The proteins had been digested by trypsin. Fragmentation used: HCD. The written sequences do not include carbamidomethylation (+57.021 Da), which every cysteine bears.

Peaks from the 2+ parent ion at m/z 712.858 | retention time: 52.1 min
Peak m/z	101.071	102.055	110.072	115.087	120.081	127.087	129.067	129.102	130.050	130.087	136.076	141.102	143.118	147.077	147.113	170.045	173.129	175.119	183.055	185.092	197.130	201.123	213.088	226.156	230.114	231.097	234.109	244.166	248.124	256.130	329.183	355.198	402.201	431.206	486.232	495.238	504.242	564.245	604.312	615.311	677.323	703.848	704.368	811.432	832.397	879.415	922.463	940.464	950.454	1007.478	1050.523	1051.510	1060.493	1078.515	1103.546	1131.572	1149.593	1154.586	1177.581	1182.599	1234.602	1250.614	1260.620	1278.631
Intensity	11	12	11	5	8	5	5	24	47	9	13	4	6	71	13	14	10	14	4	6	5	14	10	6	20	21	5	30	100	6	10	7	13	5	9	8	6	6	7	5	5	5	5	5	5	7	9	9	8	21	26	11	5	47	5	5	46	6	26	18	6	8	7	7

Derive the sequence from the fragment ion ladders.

The uncharged mass of the precursor at m/z 712.858 (2+) is 1423.701 Da.

b fragments, read from the N-terminus, starting with one proton (1.007):
b 564.245: +563.238 = a gap that this step does not resolve
b 677.323: +113.078 = L/I
b 879.415: +202.092 = possibly A + M, or T + T
b 950.454: +71.039 = A
b 1007.478: +57.024 = G
b 1078.515: +71.037 = A
b 1177.581: +99.066 = V
b 1278.631: +101.050 = T
From the last b ion up to MH+ less water: 128.07 = Q

What the steps support is (563.238 Da)L(202.092 Da)AGAVTQ; they leave the rest open. Read L as L or I.

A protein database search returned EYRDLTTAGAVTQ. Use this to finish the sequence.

Gap 563.238 -> EYRD (563.234)
Gap 202.092 -> TT (202.095)
Peptide mass: 1423.694 Da (calculated).

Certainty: high, 99%
Annotation:
101.071: imm. Q
102.055: a1
129.067: y1-H2O
130.050: y1-NH3
136.076: imm. Y
147.077: y1
173.129: internal VT-CO
201.123: internal VT
230.114: y2-H2O
231.097: y2-NH3
248.124: y2
329.183: y3-H2O
431.206: b3-H2O
495.238: b9-H2O^2+
504.242: b9^2+
564.245: b4
677.323: b5
703.848: prec-H2O^2+
879.415: b7
922.463: a8
950.454: b8
1007.478: b9
1050.523: a10
1060.493: b10-H2O
1078.515: b10
1149.593: a11
1177.581: b11
1260.620: b12-H2O
1278.631: b12